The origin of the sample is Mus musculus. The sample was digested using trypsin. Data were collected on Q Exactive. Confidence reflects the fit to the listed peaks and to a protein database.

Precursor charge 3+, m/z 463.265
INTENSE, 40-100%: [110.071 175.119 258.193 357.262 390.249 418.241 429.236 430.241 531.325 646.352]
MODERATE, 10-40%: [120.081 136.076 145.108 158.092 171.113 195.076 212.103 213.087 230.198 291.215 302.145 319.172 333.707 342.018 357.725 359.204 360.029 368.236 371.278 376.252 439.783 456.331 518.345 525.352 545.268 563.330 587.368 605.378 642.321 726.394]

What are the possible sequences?
[iTRAQ4plex]-LLFSHDLVSGR [0.99]

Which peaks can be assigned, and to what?
H immonium: 110.071
F immonium: 120.081
whole tag: 145.108
y1-NH3: 158.092
y1: 175.119
a1: 230.198
b1: 258.193
y3-NH3: 302.145
y3: 319.172
b2: 371.278
y4: 418.241
b6++: 429.236
b3: 518.345
y5: 531.325
b4-H2O: 587.368
b4: 605.378
y6: 646.352

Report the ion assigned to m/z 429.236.
Ion: b6++. m/z: 429.236. Corresponds to the first 6 residues (LLFSHD), charge 2+.

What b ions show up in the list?
b1, b2, b3, b4 and b6.

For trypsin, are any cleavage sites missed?
Zero.